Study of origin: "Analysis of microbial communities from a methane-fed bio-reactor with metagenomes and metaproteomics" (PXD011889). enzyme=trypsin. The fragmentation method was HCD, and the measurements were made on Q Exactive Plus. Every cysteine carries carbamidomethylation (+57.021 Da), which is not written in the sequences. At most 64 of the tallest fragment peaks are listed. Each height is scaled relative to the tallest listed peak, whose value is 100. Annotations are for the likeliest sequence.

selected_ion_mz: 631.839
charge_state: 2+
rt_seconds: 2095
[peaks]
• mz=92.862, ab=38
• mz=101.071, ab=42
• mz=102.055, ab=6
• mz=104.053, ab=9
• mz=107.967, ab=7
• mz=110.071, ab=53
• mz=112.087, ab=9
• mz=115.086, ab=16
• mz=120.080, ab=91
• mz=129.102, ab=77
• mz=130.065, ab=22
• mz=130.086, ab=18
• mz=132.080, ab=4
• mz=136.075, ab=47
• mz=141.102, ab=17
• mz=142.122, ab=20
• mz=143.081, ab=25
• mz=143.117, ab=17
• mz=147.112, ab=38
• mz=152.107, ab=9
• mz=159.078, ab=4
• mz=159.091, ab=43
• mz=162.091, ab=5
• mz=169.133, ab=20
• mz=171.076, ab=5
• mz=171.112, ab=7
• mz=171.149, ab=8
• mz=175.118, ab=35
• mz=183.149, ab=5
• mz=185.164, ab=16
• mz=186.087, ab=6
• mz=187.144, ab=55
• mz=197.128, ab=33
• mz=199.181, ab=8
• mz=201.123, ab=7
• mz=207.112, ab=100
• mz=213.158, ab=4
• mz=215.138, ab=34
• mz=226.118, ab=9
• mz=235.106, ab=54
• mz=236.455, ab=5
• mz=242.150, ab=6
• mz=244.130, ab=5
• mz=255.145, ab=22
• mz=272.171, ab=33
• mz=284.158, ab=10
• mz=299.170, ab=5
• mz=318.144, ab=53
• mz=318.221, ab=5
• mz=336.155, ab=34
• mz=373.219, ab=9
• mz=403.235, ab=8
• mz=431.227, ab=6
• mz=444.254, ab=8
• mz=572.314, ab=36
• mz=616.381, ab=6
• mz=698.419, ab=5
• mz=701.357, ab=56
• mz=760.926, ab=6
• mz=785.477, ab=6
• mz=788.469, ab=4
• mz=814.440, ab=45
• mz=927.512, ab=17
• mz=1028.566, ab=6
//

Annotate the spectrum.
* 175.118 = y1 +R
* 272.171 = y2 +P
* 373.219 = y3 +T
* 444.254 = y4 +A
* 572.314 = y5 +Q
* 701.357 = y6 +E
* 814.440 = y7 +I
* 1028.566 = y9 +TL
* 235.106 = b2 +SF
* 336.155 = b3 +T
* 255.145 = y2-NH3
* 318.144 = b3-H2O
* 431.227 = b4-H2O
* 207.112 = a2
* 187.144 = internal TL-CO
* 197.128 = internal TL-H2O
* 215.138 = internal TL
* 101.071 = immonium Q
* 102.055 = immonium E
* 112.087 = immonium R-NH3
* 120.080 = immonium F

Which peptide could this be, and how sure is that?
SFTLIEQATPR - very high

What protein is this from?
CoA ester lyase (LMG27198_36190, A0A9W6LTK7, Methylocystis echinoides), residues 2 to 12; number of other genes with the same peptide: 2.

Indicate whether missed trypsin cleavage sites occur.
No missed cleavages.